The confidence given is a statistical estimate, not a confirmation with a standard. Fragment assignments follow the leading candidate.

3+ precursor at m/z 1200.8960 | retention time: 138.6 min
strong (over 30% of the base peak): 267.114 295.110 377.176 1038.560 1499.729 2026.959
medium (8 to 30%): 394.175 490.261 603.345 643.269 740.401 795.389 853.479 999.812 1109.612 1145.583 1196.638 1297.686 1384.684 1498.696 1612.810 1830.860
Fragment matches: 295.110 (b(2)), 267.114 (a(2)), 1499.729 (y(14)), 377.176 (y(3)), 1038.560 (y(9)), 2026.959 (y(19)), 490.261 (y(4)), 1196.638 (y(11)), 1830.860 (y(17)), 740.401 (y(6)), 1498.696 (y(28)²⁺), 1109.612 (y(10)), 603.345 (y(5)), 643.269 (internal PVCDLD), 853.479 (y(7)), 1612.810 (y(15)), 394.175 (b(3)), 1297.686 (y(12)), 1384.684 (y(13))
Call: YMVPNPNENSLNSNPVCDLDSTSAGQIHLISDR
Reliability: confident
Modified residues: none | Formula: C150H238N44O55S2 | Cleavages seen: 17 of 32 | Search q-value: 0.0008 | Observed mass: 3599.666 Da | Order not shown by the fragments: Y1-M2, P4-N5, P6-N14, P15-V16, C17-D18, G25-Q26, S31-R33

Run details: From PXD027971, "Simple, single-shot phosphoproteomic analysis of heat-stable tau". Species in the dataset: Macaca mulatta and Rattus norvegicus. The sample: material: dorsolateral prefrontal cortex; time: 7 years of age; age group: young; extract: heat-stable fraction, total lysate (unenriched). Enzymatic digestion was performed using trypsin. Instrument for these spectra: Q Exactive.